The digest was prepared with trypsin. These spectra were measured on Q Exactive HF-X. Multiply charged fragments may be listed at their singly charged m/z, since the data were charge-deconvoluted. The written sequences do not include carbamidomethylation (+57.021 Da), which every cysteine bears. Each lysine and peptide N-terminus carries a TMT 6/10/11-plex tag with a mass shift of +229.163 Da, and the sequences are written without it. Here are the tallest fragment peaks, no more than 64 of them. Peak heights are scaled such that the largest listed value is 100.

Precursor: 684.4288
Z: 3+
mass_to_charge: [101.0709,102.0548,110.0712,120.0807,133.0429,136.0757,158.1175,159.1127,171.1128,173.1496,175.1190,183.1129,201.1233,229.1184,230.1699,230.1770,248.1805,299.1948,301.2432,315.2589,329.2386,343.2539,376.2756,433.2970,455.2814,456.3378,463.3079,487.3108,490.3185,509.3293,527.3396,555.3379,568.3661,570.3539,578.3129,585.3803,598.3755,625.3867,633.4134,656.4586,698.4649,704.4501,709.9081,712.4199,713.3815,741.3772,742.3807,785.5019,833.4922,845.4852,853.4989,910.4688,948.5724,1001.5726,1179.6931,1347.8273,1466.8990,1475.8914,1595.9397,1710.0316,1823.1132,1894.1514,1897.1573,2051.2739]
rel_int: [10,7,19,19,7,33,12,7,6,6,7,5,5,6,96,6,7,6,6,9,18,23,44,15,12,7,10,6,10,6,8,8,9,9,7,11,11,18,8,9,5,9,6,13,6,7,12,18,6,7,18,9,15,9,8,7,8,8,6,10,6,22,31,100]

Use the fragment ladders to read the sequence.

The neutral mass calculated from the precursor m/z 684.4288 and charge 3+ is 2050.265 Da.

In the y series, reading runs from the C-terminus and begins at water plus a proton (19.018):
y1 376.2756: +357.2578 = K(+229.16)
y2 463.3079: +87.0323 = S
y4 633.4134: +170.1055 = a gap that may be A + V, or G + L/I (this step gives no order)
y5 704.4501: +71.0367 = A
y6 833.4922: +129.0421 = E
y(n) 1466.8990: +633.4068 = a gap, left open
y(n) 1595.9397: +129.0407 = E
Subtracting the last y ion from MH+: 455.33 = a mass that would fit L/I + L/I, after taking off the terminal +229.16

Start at 1.007 (a proton) and follow the b series from the N-terminus:
b1 343.2539: +342.2466 = L/I with the terminal +229.16
b2 456.3378: +113.0839 = L/I
b3 585.3803: +129.0425 = E
b4 698.4649: +113.0846 = L/I
b(n) 1347.8273: +649.3624 = a gap, left open
b(n) 1475.8914: +128.0641 = a gap that may be Q, or A + G (this step gives no order)
Beyond the last b ion, up to the whole peptide (MH+, less water): 557.37 = a gap, left open

Given the precursor mass, the b ion at 698.4649 and the y ion at 833.4922 break bonds that are 520.32 apart: a gap that may be K(+229.16) + Y (this step gives no order)
Given the precursor mass, the b ion at 1475.8914 and the y ion at 633.4134 break bonds that are 57.03 apart: G
Given the precursor mass, the b ion at 1475.8914 and the y ion at 463.3079 break bonds that are 113.08 apart: L/I

What the steps support is LLEL<520.32>EAGLSK; they leave the rest open. L is written for L/I.

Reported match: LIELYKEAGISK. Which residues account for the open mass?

YK[+229.1629] weighs 520.321, for the gap of 520.32.
Total: 2050.265 Da calculated, 2050.265 Da from the precursor.

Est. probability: 99%
Interpreted peaks: 102.0548 = E immonium, 136.0757 = Y immonium, 230.1699 = tag ion, 315.2589 = a1, 343.2539 = b1, 376.2756 = y1, 456.3378 = b2, 463.3079 = y2, 585.3803 = b3, 633.4134 = y4, 698.4649 = b4, 704.4501 = y5, 833.4922 = y6, 1347.8273 = b7, 1466.8990 = y9, 1475.8914 = b9, 1595.9397 = y10, 2051.2739 = p